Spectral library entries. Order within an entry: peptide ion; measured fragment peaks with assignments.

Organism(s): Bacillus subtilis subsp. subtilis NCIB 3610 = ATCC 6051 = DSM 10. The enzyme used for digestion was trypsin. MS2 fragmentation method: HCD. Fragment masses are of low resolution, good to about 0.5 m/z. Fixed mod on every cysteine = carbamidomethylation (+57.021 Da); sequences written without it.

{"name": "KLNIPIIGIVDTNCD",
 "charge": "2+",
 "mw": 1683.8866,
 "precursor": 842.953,
 "MZ": [211.2,228.3,275.1,276.1,284.2,294.1,298.2,313.3,324.2,341.2,356.2,381.1,391.1,408.2,441.3,452.4,469.3,480.2,491.0,494.2,498.2,593.3,595.3,607.1,623.9,679.4,699.3,700.3,706.0,723.1,747.3,792.5,811.5,849.5,868.1,962.8,1001.5,1061.7,1116.7,1187.6],
 "RelativeIntensity": [28,19,19,19,27,100,37,49,24,19,20,66,20,30,52,42,83,27,18,31,31,19,86,20,21,44,58,37,20,18,18,41,50,27,22,61,24,27,20,22],
 "assignment": ["","","","y2-H2O","","y2","","","","","b3","","y3-NH3","y3","a4","","b4","","y4-H2O","","","","","y5-NH3","","b6","","","","y6","","b7","","b8","","","","b10","",""]}
Probability: 0.99

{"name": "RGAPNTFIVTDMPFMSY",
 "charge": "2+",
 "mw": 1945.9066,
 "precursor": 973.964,
 "MZ": [217.1,219.1,245.1,246.1,260.2,269.1,375.3,376.2,377.2,382.2,400.1,425.2,429.3,445.2,453.1,463.1,478.7,479.4,520.3,522.0,578.0,587.2,588.1,600.2,626.0,635.3,644.2,645.2,701.5,715.3,744.3,745.3,829.4,857.4,858.4,928.5,956.4,957.6,1172.5,1173.8],
 "RelativeIntensity": [60,20,61,13,54,31,18,41,12,11,17,39,27,20,57,21,27,18,15,21,25,16,11,19,11,16,46,25,12,24,19,16,21,27,29,12,25,46,60,100],
 "assignment": ["","","","","","y2","","","","b4","y3","","b8^2","","","","b9^2","","","","","","","","","","y5","y5 13C","","","b7","","","b8","","a9","b9","","b11",""]}
Probability: 0.99

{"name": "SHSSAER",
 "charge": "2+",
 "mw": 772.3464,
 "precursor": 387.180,
 "MZ": [207.1,208.1,212.5,213.2,225.1,226.1,228.3,257.2,258.1,264.1,269.1,271.2,274.2,287.2,293.2,294.2,312.1,325.5,327.4,334.8,341.3,343.7,345.2,346.9,352.3,358.2,360.8,369.2,370.2,375.2,378.4,462.2,463.1,489.1,531.2,532.3,549.1,550.1,559.2,661.2],
 "RelativeIntensity": [5,17,2,29,63,6,2,30,3,4,3,2,8,5,3,4,5,2,2,19,2,29,4,3,26,3,5,13,38,4,19,22,3,2,9,4,100,17,3,5],
 "assignment": ["b2-H2O","b2-NH3","","","b2","","","","","","","","","y2-NH3","","b3-H2O","b3","","","y6-H2O^2","","y6^2","","","","y3-NH3","","","","y3","prec-H2O^2","y4","y4 13C","","y5-H2O","","y5","y5 13C","",""]}
Probability: 0.99